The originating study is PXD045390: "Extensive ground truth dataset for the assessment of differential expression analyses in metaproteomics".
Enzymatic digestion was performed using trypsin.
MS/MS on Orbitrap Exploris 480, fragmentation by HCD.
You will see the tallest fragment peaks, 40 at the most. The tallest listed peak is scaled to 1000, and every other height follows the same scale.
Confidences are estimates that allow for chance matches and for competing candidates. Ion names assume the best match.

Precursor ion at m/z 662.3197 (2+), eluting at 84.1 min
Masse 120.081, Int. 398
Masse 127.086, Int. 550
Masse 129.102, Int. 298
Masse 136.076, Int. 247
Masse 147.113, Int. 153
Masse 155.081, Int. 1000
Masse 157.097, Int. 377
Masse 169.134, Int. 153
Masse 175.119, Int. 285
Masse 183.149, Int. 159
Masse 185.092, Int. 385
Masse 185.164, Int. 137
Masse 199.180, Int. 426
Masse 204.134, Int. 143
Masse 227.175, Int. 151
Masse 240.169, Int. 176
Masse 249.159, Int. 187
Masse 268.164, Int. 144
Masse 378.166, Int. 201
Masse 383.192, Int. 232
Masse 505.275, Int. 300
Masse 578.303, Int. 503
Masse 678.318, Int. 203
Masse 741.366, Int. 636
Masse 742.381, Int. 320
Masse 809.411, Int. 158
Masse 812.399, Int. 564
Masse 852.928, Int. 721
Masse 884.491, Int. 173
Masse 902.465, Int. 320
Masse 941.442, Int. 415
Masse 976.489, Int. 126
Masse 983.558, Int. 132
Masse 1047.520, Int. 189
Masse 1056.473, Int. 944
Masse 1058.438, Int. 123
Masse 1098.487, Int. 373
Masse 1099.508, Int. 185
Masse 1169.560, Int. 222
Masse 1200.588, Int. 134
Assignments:
y1 +R	175.119
y5	578.303
y6 +Y	741.366
y7 +A	812.399
y8 +E	941.442
y9 +D	1056.473
y10 +I	1169.560
b2 +GP	155.081
b3 +I	268.164
b4 +D	383.192
a2	127.086
a3	240.169
imm. F	120.081
imm. Y	136.076
Putative IDs:
  GPIDEAYGAFQR (secure)
Calculated monoisotopic mass: 1322.6255 Da; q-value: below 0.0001; Neutral mass: 1322.625 Da; Order not fixed by the main ion series: G1-P2, G8-Q11